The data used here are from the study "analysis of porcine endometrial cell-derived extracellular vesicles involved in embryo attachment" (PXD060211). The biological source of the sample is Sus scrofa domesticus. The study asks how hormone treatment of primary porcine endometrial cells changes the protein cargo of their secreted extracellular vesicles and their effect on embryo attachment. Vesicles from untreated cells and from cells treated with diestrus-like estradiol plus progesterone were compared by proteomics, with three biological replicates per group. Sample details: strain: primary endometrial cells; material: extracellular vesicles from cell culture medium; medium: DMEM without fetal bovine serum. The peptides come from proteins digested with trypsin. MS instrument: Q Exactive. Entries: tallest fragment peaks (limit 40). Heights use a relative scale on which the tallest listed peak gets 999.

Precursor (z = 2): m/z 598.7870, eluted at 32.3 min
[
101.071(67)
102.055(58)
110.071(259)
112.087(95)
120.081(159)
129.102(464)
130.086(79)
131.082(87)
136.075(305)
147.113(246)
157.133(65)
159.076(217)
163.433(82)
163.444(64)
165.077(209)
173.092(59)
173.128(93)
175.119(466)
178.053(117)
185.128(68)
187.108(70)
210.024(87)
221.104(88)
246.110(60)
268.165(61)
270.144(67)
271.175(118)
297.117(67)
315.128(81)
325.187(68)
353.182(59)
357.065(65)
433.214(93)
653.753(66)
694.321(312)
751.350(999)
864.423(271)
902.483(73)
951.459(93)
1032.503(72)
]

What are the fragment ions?
175.12 y1+ +R
433.21 y5+
694.32 y8+ +GGF
751.35 y9+ +G
864.42 y10+ +L
951.46 y11+ +S
159.08 b2+ +SA
246.11 b3+ +S
315.13 b4-H2O+
131.08 a2+
112.09 immonium R-NH3
120.08 immonium F

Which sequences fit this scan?
1. SASSLGGGFGGGSR [0.99]

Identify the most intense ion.
The annotation at m/z 751.350 is y9+, which stands for the last 9 residues (GGGFGGGSR), charge 1+.

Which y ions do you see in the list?
y1, y5, y8, y9, y10 and y11.

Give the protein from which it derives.
Keratin, type I cytoskeletal 9 (KRT9, P35527, Homo sapiens), residues 82 to 95.